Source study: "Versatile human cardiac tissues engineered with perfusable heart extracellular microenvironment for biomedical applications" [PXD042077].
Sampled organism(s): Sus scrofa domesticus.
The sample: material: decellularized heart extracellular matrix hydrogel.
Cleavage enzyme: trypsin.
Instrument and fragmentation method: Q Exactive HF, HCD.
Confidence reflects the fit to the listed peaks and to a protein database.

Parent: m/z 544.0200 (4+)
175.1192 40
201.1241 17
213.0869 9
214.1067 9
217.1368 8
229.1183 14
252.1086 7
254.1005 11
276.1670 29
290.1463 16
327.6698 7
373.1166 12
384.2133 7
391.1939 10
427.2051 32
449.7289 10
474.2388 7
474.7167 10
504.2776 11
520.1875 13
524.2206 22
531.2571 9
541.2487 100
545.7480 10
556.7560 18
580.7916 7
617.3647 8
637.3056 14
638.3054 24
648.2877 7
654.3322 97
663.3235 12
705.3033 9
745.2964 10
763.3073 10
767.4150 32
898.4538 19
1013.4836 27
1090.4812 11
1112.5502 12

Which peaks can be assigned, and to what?
175.1192 = y1 +R | 290.1463 = y2 +D | 427.2051 = y3 +H | 214.1067 = y3++ | 541.2487 = y4 +N | 654.3322 = y5 +L | 327.6698 = y5++ | 767.4150 = y6 +L | 384.2133 = y6++ | 898.4538 = y7 +M | 449.7289 = y7++ | 1013.4836 = y8 +D | 1112.5502 = y9 +V | 663.3235 = y16+++ | 705.3033 = b5 | 474.7167 = b7++ +KD | 531.2571 = b8++ +L | 580.7916 = b9++ +V | 638.3054 = b10++ +D | 524.2206 = y4-NH3 | 637.3056 = y5-NH3 | 201.1241 = internal DL-CO | 213.0869 = internal PD | 229.1183 = internal DL | 252.1086 = internal NH | 373.1166 = internal PDC[+57.0215] | 520.1875 = internal PDC[+57.0215]F | 763.3073 = internal PDC[+57.0215]FKD

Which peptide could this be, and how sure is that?
1. [+57.0215]-KPDC[+57.0215]FKDLVDMLLNHDR - 85%